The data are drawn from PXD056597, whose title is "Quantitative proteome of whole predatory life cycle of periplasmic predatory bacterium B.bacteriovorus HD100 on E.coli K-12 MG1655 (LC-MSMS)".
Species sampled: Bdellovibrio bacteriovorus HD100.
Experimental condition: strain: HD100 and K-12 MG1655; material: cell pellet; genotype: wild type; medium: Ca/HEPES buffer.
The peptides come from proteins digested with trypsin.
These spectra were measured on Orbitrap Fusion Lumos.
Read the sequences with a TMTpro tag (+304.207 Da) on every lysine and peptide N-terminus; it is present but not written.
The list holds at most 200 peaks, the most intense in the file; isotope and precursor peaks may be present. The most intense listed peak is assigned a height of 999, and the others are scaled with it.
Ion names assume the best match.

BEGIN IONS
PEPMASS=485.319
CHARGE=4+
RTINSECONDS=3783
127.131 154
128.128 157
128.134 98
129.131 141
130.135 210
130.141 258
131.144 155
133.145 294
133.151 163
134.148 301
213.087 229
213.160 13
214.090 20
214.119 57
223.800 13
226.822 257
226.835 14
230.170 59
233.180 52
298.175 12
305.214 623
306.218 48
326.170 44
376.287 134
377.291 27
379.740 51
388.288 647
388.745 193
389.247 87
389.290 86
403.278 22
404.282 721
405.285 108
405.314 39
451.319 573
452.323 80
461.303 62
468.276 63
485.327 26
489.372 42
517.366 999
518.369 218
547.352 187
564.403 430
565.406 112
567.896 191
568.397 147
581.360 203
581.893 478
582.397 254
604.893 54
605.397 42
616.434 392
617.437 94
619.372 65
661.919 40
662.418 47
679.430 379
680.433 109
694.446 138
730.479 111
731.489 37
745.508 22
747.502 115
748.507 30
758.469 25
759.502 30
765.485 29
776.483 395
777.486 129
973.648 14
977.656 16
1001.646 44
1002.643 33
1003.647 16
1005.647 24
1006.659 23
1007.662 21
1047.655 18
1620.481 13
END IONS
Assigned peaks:
m/z 127.131: reporter ion
m/z 128.128: reporter ion
m/z 128.134: reporter ion
m/z 129.131: reporter ion
m/z 130.135: reporter ion
m/z 130.141: reporter ion
m/z 131.144: reporter ion
m/z 133.145: reporter ion
m/z 133.151: reporter ion
m/z 134.148: reporter ion
m/z 213.087: PD internal
m/z 213.160: IV internal
m/z 214.090: PD internal 13C
m/z 214.119: VN internal
m/z 305.214: cleaved tag
m/z 306.218: cleaved tag 13C
m/z 326.170: PDL internal
m/z 376.287: a1
m/z 377.291: a1 13C
m/z 379.740: y4-18^2+
m/z 388.745: y4^2+
m/z 389.247: y4^2+ 13C
m/z 404.282: b1
m/z 405.285: b1 13C
m/z 451.319: y1
m/z 452.323: y1 13C
m/z 489.372: a2
m/z 517.366: b2
m/z 518.369: b2 13C
m/z 547.352: NK internal
m/z 564.403: y2
m/z 565.406: y2 13C
m/z 581.893: b5^2+
m/z 582.397: b5^2+ 13C
m/z 604.893: y5^2+
m/z 605.397: y5^2+ 13C
m/z 616.434: b3
m/z 617.437: b3 13C
m/z 661.919: y6^2+
m/z 662.418: y6^2+ 13C
m/z 679.430: y3
m/z 680.433: y3 13C
m/z 730.479: b4
m/z 731.489: b4 13C
m/z 758.469: y4-18
m/z 759.502: IVNK internal
m/z 776.483: y4
m/z 777.486: y4 13C
Candidate peptides:
1) VIVNKPDLK [99%]
Mods: only the fixed ones
Molecular formula: C71[13C]21H159N15[15N]6O22
Monoisotopic mass: 1937.2495 Da
Bond coverage: 8 of 8
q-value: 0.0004